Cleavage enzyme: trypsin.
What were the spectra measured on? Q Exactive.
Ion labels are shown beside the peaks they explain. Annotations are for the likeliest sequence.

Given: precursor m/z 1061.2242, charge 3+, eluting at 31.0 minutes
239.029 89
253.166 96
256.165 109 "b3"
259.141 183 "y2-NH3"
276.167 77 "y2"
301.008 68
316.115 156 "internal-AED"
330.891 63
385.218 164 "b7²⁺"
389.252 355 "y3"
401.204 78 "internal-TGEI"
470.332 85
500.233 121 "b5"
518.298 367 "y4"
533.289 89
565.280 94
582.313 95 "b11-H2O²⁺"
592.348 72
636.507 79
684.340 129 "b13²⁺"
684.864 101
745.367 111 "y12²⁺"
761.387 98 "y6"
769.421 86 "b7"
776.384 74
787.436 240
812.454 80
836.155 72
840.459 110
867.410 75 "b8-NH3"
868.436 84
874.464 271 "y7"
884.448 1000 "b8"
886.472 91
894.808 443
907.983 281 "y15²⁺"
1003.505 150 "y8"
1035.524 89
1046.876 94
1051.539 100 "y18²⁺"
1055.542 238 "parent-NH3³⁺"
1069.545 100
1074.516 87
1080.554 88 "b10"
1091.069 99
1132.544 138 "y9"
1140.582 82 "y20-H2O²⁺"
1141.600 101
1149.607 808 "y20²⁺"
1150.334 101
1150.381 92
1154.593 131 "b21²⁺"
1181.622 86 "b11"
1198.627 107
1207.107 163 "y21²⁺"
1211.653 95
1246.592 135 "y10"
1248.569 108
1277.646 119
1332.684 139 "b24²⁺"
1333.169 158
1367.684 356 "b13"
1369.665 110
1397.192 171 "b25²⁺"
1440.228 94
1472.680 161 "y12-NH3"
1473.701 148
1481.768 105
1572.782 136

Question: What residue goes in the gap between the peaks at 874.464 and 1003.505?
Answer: Here the gap is 129.041, a match for glutamate (E) with its residue mass of 129.043.

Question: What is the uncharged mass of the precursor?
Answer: 3180.651 Da, i.e. (m/z − 1.00728) × 3.

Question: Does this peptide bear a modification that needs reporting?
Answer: No, none to report.

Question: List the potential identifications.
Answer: LAAEDIRDPVTGEIIVSRNEEINEELTR [very high]